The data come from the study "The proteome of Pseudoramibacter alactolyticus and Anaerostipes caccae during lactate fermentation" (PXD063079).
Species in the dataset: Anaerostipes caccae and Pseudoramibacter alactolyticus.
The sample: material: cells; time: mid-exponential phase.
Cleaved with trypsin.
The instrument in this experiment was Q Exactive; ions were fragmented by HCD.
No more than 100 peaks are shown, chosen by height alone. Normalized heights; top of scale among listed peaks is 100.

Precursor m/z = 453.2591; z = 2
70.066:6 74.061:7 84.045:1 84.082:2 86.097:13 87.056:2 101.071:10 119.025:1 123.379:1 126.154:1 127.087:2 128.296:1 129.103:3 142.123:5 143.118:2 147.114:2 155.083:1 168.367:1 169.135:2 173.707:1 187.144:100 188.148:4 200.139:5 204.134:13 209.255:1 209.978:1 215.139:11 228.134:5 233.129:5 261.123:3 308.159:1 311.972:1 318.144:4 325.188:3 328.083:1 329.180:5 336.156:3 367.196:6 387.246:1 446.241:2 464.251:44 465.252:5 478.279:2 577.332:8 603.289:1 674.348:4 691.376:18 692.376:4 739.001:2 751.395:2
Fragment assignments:
m/z 70.066: P immonium
m/z 74.061: a1
m/z 84.082: K-NH3 immonium
m/z 86.097: L/I immonium
m/z 87.056: N immonium
m/z 129.103: y1-H2O
m/z 147.114: y1
m/z 187.144: a2
m/z 188.148: a2 isotope
m/z 200.139: internal IN-CO
m/z 204.134: y2
m/z 215.139: b2
m/z 228.134: internal IN
m/z 233.129: internal PY-CO
m/z 261.123: internal PY
m/z 318.144: internal PYG
m/z 325.188: internal NLP
m/z 329.180: b3
m/z 367.196: y3
m/z 446.241: y4-H2O
m/z 464.251: y4
m/z 465.252: y4 isotope
m/z 577.332: y5
m/z 674.348: y6-NH3
m/z 691.376: y6
m/z 692.376: y6 isotope
Candidates, best first: {"TINLPYGK": "99%"}
Molecular formula: C42H68N10O12; Precursor error: +2.0 ppm; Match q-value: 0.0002; From protein: Uncharacterized protein (ANACAC_01344, B0MCQ2); Residues: 3-10; Protein's organism: Anaerostipes caccae; Stretches of unproven order: T1-I2